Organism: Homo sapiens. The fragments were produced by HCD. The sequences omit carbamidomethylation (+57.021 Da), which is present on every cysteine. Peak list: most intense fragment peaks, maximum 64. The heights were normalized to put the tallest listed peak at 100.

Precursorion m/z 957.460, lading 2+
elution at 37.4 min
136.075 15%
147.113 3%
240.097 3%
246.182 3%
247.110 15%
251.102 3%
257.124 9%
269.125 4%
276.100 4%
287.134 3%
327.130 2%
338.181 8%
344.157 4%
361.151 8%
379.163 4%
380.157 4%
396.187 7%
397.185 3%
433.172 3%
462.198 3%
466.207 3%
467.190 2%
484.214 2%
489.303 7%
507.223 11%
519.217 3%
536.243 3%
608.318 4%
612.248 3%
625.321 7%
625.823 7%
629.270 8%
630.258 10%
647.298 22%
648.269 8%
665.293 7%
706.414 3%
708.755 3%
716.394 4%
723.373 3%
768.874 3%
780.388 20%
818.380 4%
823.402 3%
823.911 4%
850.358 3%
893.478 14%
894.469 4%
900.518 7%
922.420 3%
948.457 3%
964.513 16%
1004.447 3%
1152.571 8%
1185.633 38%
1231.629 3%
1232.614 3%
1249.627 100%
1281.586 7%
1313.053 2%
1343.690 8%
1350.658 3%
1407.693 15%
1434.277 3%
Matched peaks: 147.11 -> y1 +K, 246.18 -> y2 +V, 489.30 -> y5 +GSV, 723.37 -> y7 +SM[+15.9949], 780.39 -> y8 +G, 893.48 -> y9 +L, 964.51 -> y10 +A, 1152.57 -> y12 +GM, 1249.63 -> y13 +P, 625.32 -> y13(2+), 1350.66 -> y14 +T, 1407.69 -> y15 +G, 251.10 -> b2 +YS, 379.16 -> b3 +Q, 507.22 -> b4 +Q, 665.29 -> b6 +GT, 716.39 -> y8-CH4SO, 900.52 -> y10-CH4SO, 1185.63 -> y13-CH4SO, 1231.63 -> y13-H2O, 1232.61 -> y13-NH3, 1343.69 -> y15-CH4SO, 823.40 -> y17-H2O(2+), 823.91 -> y17-NH3(2+), 361.15 -> b3-H2O, 648.27 -> b6-NH3, 948.46 -> precursor-H2O(2+), 257.12 -> int(QQ), 269.13 -> int(QGT-H2O), 287.13 -> int(QGT), 344.16 -> int(SQQ), 136.08 -> immonium Y, 625.82 -> y13(2+)+i
Likeliest peptide: YSQQGTPGMALGSM[+15.9949]GSVVK, near certain, 99%
Mods: oxidation on M14
Calculated mass: 1912.9023 Da
Intensity explained: 71%
Cleavages seen: 13 of 18
Protein's organism: Homo sapiens
Measured neutral mass: 1912.905 Da